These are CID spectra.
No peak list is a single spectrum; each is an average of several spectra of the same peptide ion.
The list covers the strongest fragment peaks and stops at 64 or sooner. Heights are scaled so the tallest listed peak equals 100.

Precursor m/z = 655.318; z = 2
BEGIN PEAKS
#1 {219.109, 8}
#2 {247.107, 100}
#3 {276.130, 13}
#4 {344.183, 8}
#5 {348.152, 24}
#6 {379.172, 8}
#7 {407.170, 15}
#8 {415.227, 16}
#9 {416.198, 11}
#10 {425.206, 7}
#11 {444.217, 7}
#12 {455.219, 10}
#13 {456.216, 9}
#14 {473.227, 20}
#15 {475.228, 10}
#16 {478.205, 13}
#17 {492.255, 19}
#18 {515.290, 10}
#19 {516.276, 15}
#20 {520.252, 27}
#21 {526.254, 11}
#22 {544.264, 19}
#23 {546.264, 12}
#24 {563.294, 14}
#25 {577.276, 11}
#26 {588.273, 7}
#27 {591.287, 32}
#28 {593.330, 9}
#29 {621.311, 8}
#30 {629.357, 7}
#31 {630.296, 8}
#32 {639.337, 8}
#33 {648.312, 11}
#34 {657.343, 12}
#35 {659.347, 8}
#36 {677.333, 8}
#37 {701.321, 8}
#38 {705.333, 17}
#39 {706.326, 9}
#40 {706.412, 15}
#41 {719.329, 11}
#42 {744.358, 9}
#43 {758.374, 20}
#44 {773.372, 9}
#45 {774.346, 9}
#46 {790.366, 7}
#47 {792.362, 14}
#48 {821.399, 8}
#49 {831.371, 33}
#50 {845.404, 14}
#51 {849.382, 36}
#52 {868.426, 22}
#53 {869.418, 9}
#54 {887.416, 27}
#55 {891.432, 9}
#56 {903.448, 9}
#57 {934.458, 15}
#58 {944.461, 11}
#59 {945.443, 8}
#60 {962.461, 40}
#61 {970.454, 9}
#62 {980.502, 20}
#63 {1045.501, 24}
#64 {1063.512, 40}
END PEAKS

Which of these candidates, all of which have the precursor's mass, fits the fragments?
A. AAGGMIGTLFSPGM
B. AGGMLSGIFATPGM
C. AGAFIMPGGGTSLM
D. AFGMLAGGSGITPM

Final answer: D, AFGMLAGGSGITPM.

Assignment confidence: 99%
Fragment matches: 219.109 is b2, 247.107 is y2, 276.130 is b3, 348.152 is y3, 379.172 is a4, 407.170 is b4, 492.255 is a5, 520.252 is b5, 563.294 is a6, 591.287 is b6, 630.296 is b7-H2O, 648.312 is b7, 677.333 is a8, 701.321 is y8-H2O, 705.333 is b8, 706.326 is b8+i, 719.329 is y8, 774.346 is b9-H2O, 790.366 is y9, 792.362 is b9, 831.371 is b10-H2O, 849.382 is b10, 903.448 is y10, 934.458 is a11, 944.461 is b11-H2O, 962.461 is b11, 1045.501 is b12-H2O, 1063.512 is b12